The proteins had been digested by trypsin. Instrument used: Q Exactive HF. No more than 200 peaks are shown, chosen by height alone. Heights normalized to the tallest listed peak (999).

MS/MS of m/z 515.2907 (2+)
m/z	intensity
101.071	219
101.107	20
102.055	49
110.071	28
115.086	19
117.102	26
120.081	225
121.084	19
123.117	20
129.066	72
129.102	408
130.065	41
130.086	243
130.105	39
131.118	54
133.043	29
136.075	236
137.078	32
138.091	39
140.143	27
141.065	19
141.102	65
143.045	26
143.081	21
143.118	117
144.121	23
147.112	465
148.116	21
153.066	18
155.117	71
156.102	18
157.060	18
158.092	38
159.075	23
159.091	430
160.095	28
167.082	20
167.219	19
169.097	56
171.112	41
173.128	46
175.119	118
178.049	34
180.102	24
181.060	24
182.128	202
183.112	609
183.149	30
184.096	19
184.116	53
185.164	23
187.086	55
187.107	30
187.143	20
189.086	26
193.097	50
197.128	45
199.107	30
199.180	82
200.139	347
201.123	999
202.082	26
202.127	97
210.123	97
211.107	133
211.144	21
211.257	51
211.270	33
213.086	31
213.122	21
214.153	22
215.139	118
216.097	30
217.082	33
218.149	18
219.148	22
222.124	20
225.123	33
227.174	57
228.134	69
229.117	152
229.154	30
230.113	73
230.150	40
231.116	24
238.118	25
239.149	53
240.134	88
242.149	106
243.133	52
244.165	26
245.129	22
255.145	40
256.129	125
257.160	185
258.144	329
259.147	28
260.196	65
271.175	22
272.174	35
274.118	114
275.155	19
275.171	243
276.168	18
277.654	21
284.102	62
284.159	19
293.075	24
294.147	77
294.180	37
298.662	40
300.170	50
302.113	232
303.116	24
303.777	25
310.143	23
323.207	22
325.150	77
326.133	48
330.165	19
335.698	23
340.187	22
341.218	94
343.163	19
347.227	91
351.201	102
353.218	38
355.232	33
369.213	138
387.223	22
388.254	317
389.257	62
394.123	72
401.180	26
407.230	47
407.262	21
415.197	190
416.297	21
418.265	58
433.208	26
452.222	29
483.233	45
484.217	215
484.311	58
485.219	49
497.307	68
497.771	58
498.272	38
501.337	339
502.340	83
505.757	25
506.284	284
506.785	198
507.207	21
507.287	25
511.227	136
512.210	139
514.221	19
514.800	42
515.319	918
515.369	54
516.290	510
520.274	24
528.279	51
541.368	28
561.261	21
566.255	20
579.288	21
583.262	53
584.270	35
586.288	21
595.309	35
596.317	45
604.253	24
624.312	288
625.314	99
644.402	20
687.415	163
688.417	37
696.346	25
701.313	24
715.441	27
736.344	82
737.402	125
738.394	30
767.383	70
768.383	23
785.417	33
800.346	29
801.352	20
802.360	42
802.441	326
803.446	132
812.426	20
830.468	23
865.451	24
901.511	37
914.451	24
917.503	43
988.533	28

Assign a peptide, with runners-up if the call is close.
1. QVDWLLQK | almost certain

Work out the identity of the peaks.
147.112 y1, 159.091 Imm-W, 129.102 y1-H2O, 200.139 a2, 501.337 y4, 258.144 y2-NH3, 802.441 y6, 388.254 y3, 624.312 b5-H2O, 506.284 parent-H2O 2+, 130.086 y1-NH3, 275.171 y2, 101.071 a1, 506.785 parent-H2O 2+ isotope, 415.197 int(DWL), 257.160 y2-H2O, 687.415 y5, 512.210 b4-NH3, 511.227 b4-H2O, 211.107 b2-NH3, 803.446 y6 isotope, 737.402 b6-H2O, 625.314 b5-H2O isotope, 210.123 b2-H2O, 502.340 y4 isotope, 325.150 b3-H2O, 228.134 b2, 389.257 y3 isotope, 484.311 y4-NH3, 528.279 int(DWLL), 326.133 b3-NH3, 130.105 y1-H2O isotope, 688.417 y5 isotope, 901.511 y7, 785.417 y6-NH3, 355.232 int(LLQ), 259.147 y2-NH3 isotope, 160.095 Imm-W isotope, 401.180 int(VDW), 507.287 parent-H2O 2+ 2nd isotope, 865.451 b7-H2O, 335.698 y5-NH3 2+, 148.116 y1 isotope, 101.107 Imm-K, 343.163 b3